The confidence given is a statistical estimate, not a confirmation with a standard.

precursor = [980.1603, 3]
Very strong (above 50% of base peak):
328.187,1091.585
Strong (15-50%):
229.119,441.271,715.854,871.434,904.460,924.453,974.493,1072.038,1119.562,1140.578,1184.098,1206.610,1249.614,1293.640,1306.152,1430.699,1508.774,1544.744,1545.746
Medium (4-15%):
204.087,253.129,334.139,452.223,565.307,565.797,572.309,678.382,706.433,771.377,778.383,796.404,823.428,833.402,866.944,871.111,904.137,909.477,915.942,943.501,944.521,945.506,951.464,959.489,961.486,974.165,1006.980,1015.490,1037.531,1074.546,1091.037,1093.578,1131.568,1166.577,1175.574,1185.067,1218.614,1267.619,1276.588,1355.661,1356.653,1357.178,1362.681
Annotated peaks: 229.12 b2, 328.19 b3, 441.27 b4, 452.22 y3, 565.31 y4, 572.31 b5, 678.38 y5, 715.85 y12^2, 771.38 y13-17^2, 778.38 b7-18, 796.40 b7, 823.43 b14^2, 866.94 b15^2, 909.48 b8, 915.94 b16-17^2, 924.45 b16^2, 951.46 y16^2, 974.17 precursor-18^3, 974.49 precursor-17^3, 1006.98 y17-17^2, 1015.49 y17^2, 1037.53 b9, 1072.04 y18^2, 1074.55 y9-17, 1091.59 y9, 1131.57 y19-18^2, 1140.58 y19^2, 1166.58 b10, 1175.57 y20-17^2, 1184.10 y20^2, 1206.61 y10, 1249.61 y21^2, 1267.62 b11, 1293.64 y11, 1306.15 y22^2, 1355.66 y23^2, 1430.70 y12, 1508.77 b13
Ranked matches:
#1 DLVLMSHLQETIQHSDPSTQILYNR, firm, 99%
Calculated mass: 2937.4655 Da
Precursor mass error: -2.2 ppm
Intensity explained: 70%
Source protein: Eukaryotic translation initiation factor 3 subunit C (PSYICH_LOCUS3483, A0A9P0CEL0)
Location: 558-582
Residues whose order the peaks leave open: D1-L2, I12-Q13, P17-Q20, Y23-R25

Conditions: Sample origin: Psylliodes chrysocephalus. Digestion enzyme: trypsin. Mass spectrometer Q Exactive, fragmentation HCD.